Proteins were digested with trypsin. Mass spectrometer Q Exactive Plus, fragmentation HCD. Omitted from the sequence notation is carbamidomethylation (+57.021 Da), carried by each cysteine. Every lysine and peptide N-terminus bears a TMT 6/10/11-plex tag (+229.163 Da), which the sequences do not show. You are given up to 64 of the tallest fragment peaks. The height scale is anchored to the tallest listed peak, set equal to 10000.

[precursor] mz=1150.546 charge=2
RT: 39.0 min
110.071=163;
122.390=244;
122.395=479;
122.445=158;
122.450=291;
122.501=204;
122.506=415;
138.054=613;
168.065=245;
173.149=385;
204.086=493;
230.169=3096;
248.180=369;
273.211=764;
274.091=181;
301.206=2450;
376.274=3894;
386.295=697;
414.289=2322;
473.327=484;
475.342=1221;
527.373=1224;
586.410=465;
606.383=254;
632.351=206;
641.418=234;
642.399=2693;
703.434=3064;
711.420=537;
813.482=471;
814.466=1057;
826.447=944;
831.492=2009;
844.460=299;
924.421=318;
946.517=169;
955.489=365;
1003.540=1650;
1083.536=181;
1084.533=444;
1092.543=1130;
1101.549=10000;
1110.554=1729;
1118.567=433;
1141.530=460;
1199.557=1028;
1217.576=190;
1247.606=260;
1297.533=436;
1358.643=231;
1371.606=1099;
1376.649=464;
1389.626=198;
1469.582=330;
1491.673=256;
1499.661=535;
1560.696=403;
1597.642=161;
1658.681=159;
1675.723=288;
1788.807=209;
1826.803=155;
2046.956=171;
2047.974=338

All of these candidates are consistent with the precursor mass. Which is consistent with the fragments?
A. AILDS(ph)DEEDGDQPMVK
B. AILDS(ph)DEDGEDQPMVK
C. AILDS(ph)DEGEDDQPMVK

A.

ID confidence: 0.99
Labelled peaks: 230.169 is intact tag, 273.211 is a1, 301.206 is b1, 376.274 is y1, 386.295 is a2, 414.289 is b2, 475.342 is y2, 527.373 is b3, 606.383 is y3, 642.399 is b4, 703.434 is y4, 711.420 is b5-H3PO4, 814.466 is y5-NH3, 826.447 is b6-H3PO4, 831.492 is y5, 924.421 is b6, 946.517 is y6, 955.489 is b7-H3PO4, 1003.540 is y7, 1084.533 is b8-H3PO4, 1101.549 is parent-H3PO4 2+, 1118.567 is y8, 1141.530 is parent-H2O 2+, 1199.557 is b9-H3PO4, 1247.606 is y9, 1297.533 is b9, 1358.643 is y10-H2O, 1371.606 is b11-H3PO4, 1376.649 is y10, 1469.582 is b11, 1491.673 is y11, 1499.661 is b12-H3PO4, 1560.696 is y12-H3PO4, 1597.642 is b12, 1658.681 is y12, 1675.723 is y13-H3PO4, 1788.807 is y14-H3PO4